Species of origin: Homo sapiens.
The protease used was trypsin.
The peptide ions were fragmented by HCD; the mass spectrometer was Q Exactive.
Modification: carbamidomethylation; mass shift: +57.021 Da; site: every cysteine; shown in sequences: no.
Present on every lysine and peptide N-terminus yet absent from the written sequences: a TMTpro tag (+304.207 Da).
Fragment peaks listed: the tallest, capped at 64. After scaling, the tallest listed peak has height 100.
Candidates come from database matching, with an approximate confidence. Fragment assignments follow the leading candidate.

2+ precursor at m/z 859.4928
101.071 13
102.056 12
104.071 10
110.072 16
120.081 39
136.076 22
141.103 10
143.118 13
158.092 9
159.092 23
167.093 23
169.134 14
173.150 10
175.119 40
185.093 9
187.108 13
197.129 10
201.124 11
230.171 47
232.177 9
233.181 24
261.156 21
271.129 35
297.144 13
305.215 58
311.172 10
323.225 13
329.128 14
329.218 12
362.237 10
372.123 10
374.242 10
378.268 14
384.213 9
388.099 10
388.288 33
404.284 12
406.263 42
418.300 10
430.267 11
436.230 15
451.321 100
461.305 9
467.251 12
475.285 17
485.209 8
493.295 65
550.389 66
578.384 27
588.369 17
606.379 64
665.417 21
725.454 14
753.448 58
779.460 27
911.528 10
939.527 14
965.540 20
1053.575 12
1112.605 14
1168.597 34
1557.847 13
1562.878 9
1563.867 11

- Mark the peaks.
  * 451.321 = y1
* 550.389 = y2
* 665.417 = y3
* 779.460 = y4
* 965.540 = y5
* 1112.605 = y6
* 406.263 = b1
* 493.295 = b2
* 606.379 = b3
* 753.448 = b4
* 939.527 = b5
* 1053.575 = b6
* 1168.597 = b7
* 475.285 = b2-H2O
* 588.369 = b3-H2O
* 378.268 = a1
* 578.384 = a3
* 725.454 = a4
* 911.528 = a5
* 201.124 = int SI
* 120.081 = immonium F
* 159.092 = immonium W
* 305.215 = whole tag

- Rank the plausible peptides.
  TSIFWNDVK
Confidence: 99%

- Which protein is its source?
  Eukaryotic translation initiation factor 3 subunit B (EIF3B, P55884), residues 316 to 324.

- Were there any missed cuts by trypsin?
  None.